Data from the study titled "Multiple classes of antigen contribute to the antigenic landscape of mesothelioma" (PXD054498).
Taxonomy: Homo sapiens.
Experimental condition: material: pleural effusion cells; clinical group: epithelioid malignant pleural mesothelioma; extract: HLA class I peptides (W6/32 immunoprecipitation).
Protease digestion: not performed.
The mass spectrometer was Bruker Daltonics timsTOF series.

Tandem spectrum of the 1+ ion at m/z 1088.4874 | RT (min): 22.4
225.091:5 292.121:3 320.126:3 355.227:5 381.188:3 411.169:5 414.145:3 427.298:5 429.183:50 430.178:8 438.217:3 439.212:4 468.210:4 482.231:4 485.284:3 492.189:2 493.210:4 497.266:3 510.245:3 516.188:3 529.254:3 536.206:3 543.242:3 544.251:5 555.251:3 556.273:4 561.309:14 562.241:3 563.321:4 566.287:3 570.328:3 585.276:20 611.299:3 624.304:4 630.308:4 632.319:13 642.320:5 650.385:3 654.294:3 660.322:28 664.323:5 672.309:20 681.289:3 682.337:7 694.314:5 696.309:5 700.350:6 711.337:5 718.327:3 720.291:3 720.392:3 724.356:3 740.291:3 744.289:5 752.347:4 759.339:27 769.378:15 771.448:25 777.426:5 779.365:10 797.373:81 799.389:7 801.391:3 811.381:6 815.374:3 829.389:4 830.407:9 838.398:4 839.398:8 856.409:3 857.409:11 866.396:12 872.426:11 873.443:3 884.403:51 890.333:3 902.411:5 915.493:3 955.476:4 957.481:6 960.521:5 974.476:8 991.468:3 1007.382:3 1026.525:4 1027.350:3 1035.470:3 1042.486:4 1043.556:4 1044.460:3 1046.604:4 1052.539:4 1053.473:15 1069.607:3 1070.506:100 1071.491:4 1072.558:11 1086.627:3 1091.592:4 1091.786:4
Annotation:
parent-H2O 1070.506
b8 797.373
b9 884.403
y3 429.183
b7 660.322
y7 759.339
y5 585.276
y6 672.309
a8 769.378
a7 632.319
b9-H2O 866.396
y8 872.426
b8-H2O 779.365
y3-H2O 411.169
b7-H2O 642.320
y9-H2O 955.476
parent-NH3 1071.491
y6-H2O 654.294
b6-H2O 543.242
SGVH internal 381.188
a9 856.409
y2 292.121
y8 M+1 873.443
y4-H2O 510.245
Candidate: DTLSSGVHSW
Confidence: 99%
Other candidates: none found
Modified residues: none
Elemental formula: C47H69N13O17
Error: -12.2 ppm
Bond coverage: 7 of 9
Protein: Mitogen-activated protein kinase kinase kinase 14 (MAP3K14, Q99558)
Precursor neutral mass: 1087.480 Da
Stretches of unproven order: D1-T2, G6-V7
Probably mixed in: ETSPLTAEKL [z=1] - b7 700.350, y7 771.448, b8 829.389, b9 957.481